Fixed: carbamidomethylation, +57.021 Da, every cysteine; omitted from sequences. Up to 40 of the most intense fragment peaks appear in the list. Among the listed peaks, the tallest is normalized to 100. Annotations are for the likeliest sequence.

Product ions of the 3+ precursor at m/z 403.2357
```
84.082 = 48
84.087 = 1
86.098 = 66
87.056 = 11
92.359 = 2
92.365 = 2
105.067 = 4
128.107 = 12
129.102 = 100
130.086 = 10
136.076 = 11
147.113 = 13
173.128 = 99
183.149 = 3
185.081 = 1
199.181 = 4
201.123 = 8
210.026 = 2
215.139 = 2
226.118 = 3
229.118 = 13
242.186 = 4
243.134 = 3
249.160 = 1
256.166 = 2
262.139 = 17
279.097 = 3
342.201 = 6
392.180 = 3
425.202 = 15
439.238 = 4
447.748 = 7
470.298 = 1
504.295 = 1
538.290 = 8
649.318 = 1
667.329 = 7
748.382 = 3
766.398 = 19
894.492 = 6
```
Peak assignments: {"immonium K-NH3": 84.082, "immonium L/I": 86.098, "y1-H2O": 129.102, "y1-NH3": 130.086, "immonium Y": 136.076, "y1": 147.113, "a2": 173.128, "b2": 201.123, "EL-CO internal": 215.139, "VE internal": 229.118, "IK internal": 242.186, "EL internal": 243.134, "y2": 262.139, "YD internal": 279.097, "VEL internal": 342.201, "LYD internal": 392.180, "y3": 425.202, "y7-NH3²⁺": 439.238, "y7²⁺": 447.748, "IKVE internal": 470.298, "y8²⁺": 504.295, "y4": 538.290, "y5-H2O": 649.318, "y5": 667.329, "y6-H2O": 748.382, "y6": 766.398, "y7": 894.492}
Peptide call: SIIKVELYDK
Conf.: 99%
Molecular formula: C56H94N12O17
Calculated monoisotopic mass: 1206.6860 Da
Error: -0.6 ppm
Explained intensity: 91%
Backbone bonds with an ion: 8 of 9
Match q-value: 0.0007
Order taken from the database: S1-I2

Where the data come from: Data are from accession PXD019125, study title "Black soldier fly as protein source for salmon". The sample material stems from Salmo salar. The study tested how diets with graded levels of black soldier fly larvae meal or paste, replacing part of the protein of a fishmeal and plant protein control diet, affect gut health, immune response and the skin mucus proteome of pre-smolt Atlantic salmon. Seven diets (two controls, three larvae meal levels, two larvae paste levels) were fed to triplicate tanks for seven weeks, and skin mucus from three fish per diet was analysed by label-free proteomics. Skin mucus soluble protein (20 µg in PBS, pH 8 with ammonium bicarbonate) digested with trypsin overnight; nanoLC (Ultimate 3000) coupled to Q Exactive LC-MS/MS; MaxQuant label-free (MaxLFQ) quantification against salmon proteome. Experimental condition: material: skin mucus; time: 7 weeks of feeding. Proteins were proteolysed with trypsin. Which instrument and fragmentation? Q Exactive and HCD.